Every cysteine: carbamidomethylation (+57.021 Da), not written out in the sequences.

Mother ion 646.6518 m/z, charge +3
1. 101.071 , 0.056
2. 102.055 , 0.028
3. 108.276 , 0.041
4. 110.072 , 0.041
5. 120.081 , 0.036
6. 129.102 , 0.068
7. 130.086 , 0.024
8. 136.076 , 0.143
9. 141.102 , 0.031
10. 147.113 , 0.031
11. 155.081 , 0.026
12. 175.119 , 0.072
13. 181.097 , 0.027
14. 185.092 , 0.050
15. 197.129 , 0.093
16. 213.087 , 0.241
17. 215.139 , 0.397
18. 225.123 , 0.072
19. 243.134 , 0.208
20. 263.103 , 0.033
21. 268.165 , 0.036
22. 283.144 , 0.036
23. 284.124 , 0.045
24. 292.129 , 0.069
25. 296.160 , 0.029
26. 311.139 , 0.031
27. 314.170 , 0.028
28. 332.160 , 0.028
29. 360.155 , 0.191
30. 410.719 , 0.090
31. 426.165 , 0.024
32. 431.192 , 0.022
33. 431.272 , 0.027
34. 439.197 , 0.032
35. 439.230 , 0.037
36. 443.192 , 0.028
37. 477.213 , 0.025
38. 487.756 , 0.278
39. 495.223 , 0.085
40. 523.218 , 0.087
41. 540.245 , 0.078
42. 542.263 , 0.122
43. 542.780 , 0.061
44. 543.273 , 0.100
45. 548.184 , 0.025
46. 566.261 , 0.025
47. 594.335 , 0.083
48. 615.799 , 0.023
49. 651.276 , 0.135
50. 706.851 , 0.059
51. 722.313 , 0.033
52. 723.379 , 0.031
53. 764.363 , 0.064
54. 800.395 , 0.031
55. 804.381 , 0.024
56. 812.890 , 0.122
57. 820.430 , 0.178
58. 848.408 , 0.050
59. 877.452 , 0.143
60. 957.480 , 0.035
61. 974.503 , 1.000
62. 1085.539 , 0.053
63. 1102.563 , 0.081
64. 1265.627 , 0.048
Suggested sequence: ELAPDFYQPGPEYQKR, 0.99
Modified residues: none; Calculated mass: 1936.9319 Da; Precursor error: +0.8 ppm; Matched intensity: 86%; Bonds covered: 13 of 15; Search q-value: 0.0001; Taxon: Homo sapiens; Measured neutral mass: 1936.934 Da
Ion assignments:
101.071  imm Q
102.055  a1
120.081  imm F
136.076  imm Y
155.081  internal PG
175.119  y1
185.092  internal PD-28
213.087  internal PD
215.139  a2
225.123  b2-18
243.134  b2
263.103  internal DF
283.144  internal FY-28
284.124  internal APD
292.129  internal YQ
296.160  b3-18
311.139  internal FY
314.170  b3
360.155  internal PDF
410.719  y6^2
426.165  internal DFY
431.192  internal APDF
431.272  y3
439.197  internal FYQ
439.230  y7^2
487.756  y8^2
523.218  internal PDFY
542.263  y13^3
542.780  y9-18^2
543.273  y9-17^2
594.335  y4
651.276  internal PDFYQ
706.851  y11^2
723.379  y5
764.363  y12^2
804.381  y13-17^2
812.890  y13^2
820.430  y6
848.408  y14^2
877.452  y7
957.480  y8-17
974.503  y8
1085.539  y9-17
1102.563  y9
1265.627  y10

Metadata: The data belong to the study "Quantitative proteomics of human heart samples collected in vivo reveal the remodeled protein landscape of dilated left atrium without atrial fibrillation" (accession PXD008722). Sample organism: Homo sapiens. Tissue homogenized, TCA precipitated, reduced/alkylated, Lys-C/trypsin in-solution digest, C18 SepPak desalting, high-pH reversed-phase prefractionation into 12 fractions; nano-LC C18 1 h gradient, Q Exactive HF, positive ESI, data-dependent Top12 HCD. Digestion protease: trypsin. Precursors were fragmented using HCD.